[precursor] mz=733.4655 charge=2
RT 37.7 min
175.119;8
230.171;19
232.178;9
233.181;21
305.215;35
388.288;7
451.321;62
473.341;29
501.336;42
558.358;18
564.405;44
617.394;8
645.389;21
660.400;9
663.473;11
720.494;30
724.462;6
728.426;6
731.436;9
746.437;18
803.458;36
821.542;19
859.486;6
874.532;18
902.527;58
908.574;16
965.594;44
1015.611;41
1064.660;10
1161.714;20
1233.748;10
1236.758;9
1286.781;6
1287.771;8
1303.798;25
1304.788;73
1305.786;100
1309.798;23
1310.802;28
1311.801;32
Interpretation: (+304.21)-PVGSTGVIK(+304.21)
Est. probability: 99%
Modifications: a TMTpro tag on the N-terminus and a TMTpro tag on K9
Molecular formula: C54[13C]14H118N12[15N]4O18
Calculated mass: 1464.9161 Da
Explained intensity: 58%
Protein: PDZ and LIM domain protein 5 (PDLIM5, Q96HC4)
Position in protein: 351-359
Taxon: Homo sapiens
Stretches of unproven order: none
Fragment assignments: 305.215 -> intact tag | 451.321 -> y1 | 473.341 -> a2 | 501.336 -> b2 | 558.358 -> b3 | 564.405 -> y2 | 617.394 -> a4 | 645.389 -> b4 | 663.473 -> y3 | 720.494 -> y4 | 724.462 -> p-18^2+ | 728.426 -> b5-18 | 746.437 -> b5 | 803.458 -> b6 | 821.542 -> y5 | 874.532 -> a7 | 902.527 -> b7 | 908.574 -> y6 | 965.594 -> y7 | 1015.611 -> b8 | 1064.660 -> y8

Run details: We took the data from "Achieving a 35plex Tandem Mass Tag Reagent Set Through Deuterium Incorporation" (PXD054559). Sample species: Homo sapiens. Recorded for this sample: material: cells. enzyme=trypsin. Dissociation method: HCD.